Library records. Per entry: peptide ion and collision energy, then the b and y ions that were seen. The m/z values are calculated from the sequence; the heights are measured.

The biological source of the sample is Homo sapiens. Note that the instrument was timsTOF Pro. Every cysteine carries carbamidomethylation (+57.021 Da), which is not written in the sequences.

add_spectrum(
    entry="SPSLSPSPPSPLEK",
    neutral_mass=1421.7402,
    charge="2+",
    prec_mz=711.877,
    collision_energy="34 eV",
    peakList={272.12: (34, "b3"), 276.16: (16, "y2"), 385.21: (25, "b4"), 389.24: (7, "y3"), 472.24: (95, "b5"), 486.29: (46, "y4"), 569.29: (10, "b6"), 573.32: (12, "y5"), 656.32: (29, "b7"), 670.38: (18, "y6"), 767.43: (49, "y7"), 854.46: (41, "y8"), 937.46: (14, "b10"), 951.51: (100, "y9"), 1034.52: (10, "b11"), 1038.55: (47, "y10"), 1147.60: (12, "b12"), 1151.63: (7, "y11"), 1238.66: (14, "y12"), 1276.64: (18, "b13")}
)

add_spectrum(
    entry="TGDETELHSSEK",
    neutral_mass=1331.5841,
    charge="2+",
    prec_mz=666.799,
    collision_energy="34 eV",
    peakList={274.10: (37, "b3"), 403.15: (100, "b4"), 450.22: (27, "y4"), 504.19: (32, "b5"), 633.24: (13, "b6"), 700.36: (36, "y6"), 829.41: (31, "y7"), 883.38: (13, "b8"), 930.45: (23, "y8"), 1057.44: (6, "b10")}
)

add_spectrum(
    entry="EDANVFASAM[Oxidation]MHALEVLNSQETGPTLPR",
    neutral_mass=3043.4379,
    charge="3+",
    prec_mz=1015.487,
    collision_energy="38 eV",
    peakList={272.17: (48, "y2"), 385.26: (36, "y3"), 430.16: (49, "b4"), 486.30: (57, "y4"), 529.23: (61, "b5"), 583.36: (50, "y5"), 640.38: (49, "y6"), 676.29: (56, "b6"), 696.29: (45, "b13++"), 706.38: (50, "y13++"), 741.43: (45, "y7"), 747.33: (33, "b7"), 770.90: (100, "y14++"), 817.35: (36, "b15++"), 834.36: (55, "b8"), 862.96: (73, "y16++"), 866.89: (39, "b16++"), 870.47: (69, "y8"), 923.43: (31, "b17++"), 980.45: (89, "b18++"), 1023.97: (34, "b19++"), 1070.53: (78, "y19++"), 1085.56: (66, "y10"), 1088.00: (38, "b20++"), 1106.05: (39, "y20++"), 1149.56: (98, "y21++"), 1152.52: (21, "b21++"), 1185.08: (36, "y22++"), 1199.60: (37, "y11"), 1203.04: (72, "b22++"), 1231.55: (47, "b23++"), 1258.62: (98, "y23++"), 1280.08: (50, "b24++"), 1308.15: (54, "y24++"), 1365.17: (28, "y25++"), 1387.14: (25, "b26++"), 1400.69: (34, "y26++"), 1411.75: (29, "y13")}
)

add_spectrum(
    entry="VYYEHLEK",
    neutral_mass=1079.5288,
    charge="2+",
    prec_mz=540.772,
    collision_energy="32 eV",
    peakList={526.30: (100, "y4"), 655.34: (10, "y5"), 692.30: (48, "b5"), 818.40: (59, "y6"), 981.47: (41, "y7")}
)

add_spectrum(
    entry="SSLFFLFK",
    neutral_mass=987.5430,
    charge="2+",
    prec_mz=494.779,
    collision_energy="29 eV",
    peakList={294.18: (55, "y2"), 407.27: (63, "y3"), 435.22: (100, "b4"), 554.33: (26, "y4"), 582.29: (45, "b5"), 701.40: (82, "y5"), 814.49: (88, "y6"), 901.52: (42, "y7")}
)

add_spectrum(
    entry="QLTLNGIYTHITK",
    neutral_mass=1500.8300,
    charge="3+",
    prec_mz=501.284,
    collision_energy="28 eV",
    peakList={242.15: (79, "b2"), 248.16: (57, "y2"), 361.24: (24, "y3"), 438.25: (100, "y7++"), 466.76: (53, "y8++"), 498.30: (56, "y4"), 523.79: (25, "y9++"), 570.32: (47, "b5"), 599.35: (54, "y5"), 627.35: (23, "b6"), 762.41: (90, "y6"), 875.50: (46, "y7"), 932.52: (56, "y8"), 1046.56: (23, "y9")}
)

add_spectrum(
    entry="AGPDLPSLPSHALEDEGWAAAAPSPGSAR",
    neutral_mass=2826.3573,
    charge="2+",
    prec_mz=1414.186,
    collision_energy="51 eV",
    peakList={341.15: (66, "b4"), 487.26: (81, "y5"), 638.31: (69, "b7"), 671.35: (45, "y7"), 742.38: (65, "y8"), 751.40: (100, "b8"), 848.45: (60, "b9"), 1256.66: (11, "b13")}
)

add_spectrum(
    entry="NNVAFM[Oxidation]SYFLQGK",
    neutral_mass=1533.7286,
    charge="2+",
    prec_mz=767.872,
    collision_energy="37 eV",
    peakList={229.09: (58, "b2"), 328.16: (37, "b3"), 332.19: (34, "y3"), 399.20: (42, "b4"), 445.28: (100, "y4"), 546.27: (10, "b5"), 592.35: (19, "y5"), 755.41: (25, "y6"), 780.33: (33, "b7"), 842.44: (12, "y7"), 943.40: (5, "b8"), 989.48: (28, "y8"), 1136.54: (12, "y9"), 1207.58: (22, "y10")}
)

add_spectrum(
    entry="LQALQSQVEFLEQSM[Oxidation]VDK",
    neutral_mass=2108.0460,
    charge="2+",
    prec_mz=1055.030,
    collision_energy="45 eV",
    peakList={242.15: (65, "b2"), 262.14: (41, "y2"), 313.19: (96, "b3"), 361.21: (45, "y3"), 426.27: (55, "b4"), 508.24: (48, "y4"), 554.33: (79, "b5"), 595.28: (100, "y5"), 641.36: (91, "b6"), 723.33: (67, "y6"), 769.42: (39, "b7"), 852.38: (56, "y7"), 868.49: (27, "b8"), 965.46: (21, "y8"), 997.53: (19, "b9"), 1112.53: (43, "y9"), 1144.60: (38, "b10"), 1241.57: (22, "y10"), 1340.64: (18, "y11"), 1555.73: (41, "y13"), 1683.79: (9, "y14")}
)

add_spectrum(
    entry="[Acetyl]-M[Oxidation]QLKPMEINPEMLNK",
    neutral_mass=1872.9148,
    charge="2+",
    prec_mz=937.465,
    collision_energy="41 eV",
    peakList={261.16: (65, "y2"), 318.11: (77, "b2"), 374.24: (63, "y3"), 431.20: (80, "b3"), 505.28: (100, "y4"), 559.29: (54, "b4"), 656.34: (13, "b5"), 731.38: (67, "y6"), 787.38: (20, "b6"), 845.42: (28, "y7"), 916.43: (26, "b7"), 958.50: (23, "y8"), 1029.51: (11, "b8"), 1087.55: (58, "y9"), 1315.64: (48, "y11"), 1369.65: (40, "b11"), 1500.69: (39, "b12"), 1613.77: (56, "b13")}
)

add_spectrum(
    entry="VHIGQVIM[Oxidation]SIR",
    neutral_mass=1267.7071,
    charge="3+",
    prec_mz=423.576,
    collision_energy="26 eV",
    peakList={237.13: (38, "b2"), 268.15: (26, "b5++"), 288.20: (17, "y2"), 350.22: (75, "b3"), 375.24: (36, "y3"), 407.24: (21, "b4"), 522.27: (59, "y4"), 535.30: (100, "b5"), 634.37: (79, "b6"), 635.35: (36, "y5"), 734.42: (31, "y6"), 747.45: (19, "b7")}
)

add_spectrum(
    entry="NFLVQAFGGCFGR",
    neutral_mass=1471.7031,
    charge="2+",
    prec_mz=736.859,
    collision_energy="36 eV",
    peakList={232.14: (35, "y2"), 262.12: (83, "b2"), 375.20: (99, "b3"), 379.21: (20, "y3"), 474.27: (44, "b4"), 539.24: (17, "y4"), 596.26: (53, "y5"), 602.33: (29, "b5"), 653.28: (94, "y6"), 673.37: (24, "b6"), 800.35: (53, "y7"), 820.44: (47, "b7"), 871.39: (100, "y8"), 999.45: (68, "y9"), 1098.51: (50, "y10"), 1211.60: (6, "y11"), 1241.58: (25, "b11")}
)